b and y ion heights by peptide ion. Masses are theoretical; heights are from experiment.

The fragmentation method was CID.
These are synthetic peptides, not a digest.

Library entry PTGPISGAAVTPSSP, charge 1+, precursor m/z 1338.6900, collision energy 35
466.266	0.030 b5
553.298	0.050 b6
587.304	0.020 y6
610.320	0.030 b7
681.357	0.110 b8
729.378	0.020 y8
752.394	0.220 b9
851.462	0.560 b10
873.431	0.030 y10
952.510	1.000 b11
1049.563	0.030 b12
1083.568	0.020 y12
1136.595	0.090 b13
1140.589	0.140 y13
1223.627	0.770 b14
1241.637	0.060 y14

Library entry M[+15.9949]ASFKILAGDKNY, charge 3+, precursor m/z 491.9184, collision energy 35
182.081	0.088 y1
219.080	0.235 b2
296.124	0.059 y2
298.637	0.059 y5++
306.112	0.059 b3
334.156	0.265 y6++
347.683	0.088 b6++
390.698	0.647 y7++
404.225	0.441 b7++
424.219	0.059 y3
439.744	0.382 b8++
447.240	0.059 y8++
453.180	0.029 b4
468.255	0.059 b9++
511.287	0.059 y9++
539.246	0.147 y4
581.275	0.147 b5
584.822	0.206 y10++
589.816	0.059 b11++
596.267	1.000 y5
628.338	0.941 y11++
646.837	0.323 b12++
663.856	0.265 y12++
667.305	0.912 y6
694.359	0.353 b6
780.389	0.118 y7
807.443	0.147 b7

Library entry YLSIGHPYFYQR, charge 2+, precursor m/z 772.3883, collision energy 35
277.155	0.020 b2
364.187	0.030 b3
466.241	0.030 y3
505.746	0.040 y7++
534.292	0.040 b5
590.799	0.070 y9++
613.309	0.060 y4
634.315	0.280 y10++
671.351	0.260 b6
690.857	0.040 y11++
776.373	0.020 y5
873.425	1.000 y6
931.467	0.030 b8
1010.484	0.180 y7
1067.506	0.320 y8
1078.536	0.030 b9
1180.590	0.040 y9
1241.599	0.020 b10
1267.622	0.090 y10
1369.658	0.030 b11

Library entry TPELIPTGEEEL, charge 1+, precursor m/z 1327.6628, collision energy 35
441.234	0.020 b4
554.318	0.050 b5
774.352	1.000 y7
887.436	0.090 y8
938.483	0.050 b9
1000.520	0.020 y9
1067.526	0.070 b10
1129.562	0.020 y10
1196.568	0.190 b11
1226.615	0.020 y11

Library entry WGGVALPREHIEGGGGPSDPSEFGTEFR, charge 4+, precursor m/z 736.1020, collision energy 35
322.187	0.050 y2
443.209	0.010 y7++
451.230	0.050 y3
535.251	0.350 y9++
552.278	0.070 y4
584.319	0.030 b6
586.629	0.020 b18+++
592.765	0.040 y10++
608.833	0.020 b11++
609.299	0.300 y5
624.971	0.200 b19+++
657.322	0.090 b20+++
659.298	0.020 y19+++
673.354	0.020 b12++
681.372	0.020 b7
684.807	0.010 y12++
686.333	0.040 b21+++
701.865	0.010 b13++
713.318	0.030 y13++
756.367	0.220 y6
758.886	0.040 b15++
770.339	0.020 y15++
778.370	0.180 b23+++
786.696	0.010 y22+++
787.397	0.060 b16++
797.377	0.110 b24+++
798.850	0.050 y16++
831.059	0.060 b25+++
874.074	0.130 b26+++
879.440	0.110 b18++
881.093	0.020 y25+++
885.410	0.060 y7
900.100	0.010 y26+++
919.107	0.020 y27+++
923.096	0.070 b27+++
936.953	1.000 b19++
972.442	0.030 y8
985.479	0.020 b20++
1028.995	0.050 b21++
1069.495	0.050 y9
1093.517	0.180 b22++
1167.051	0.010 b23++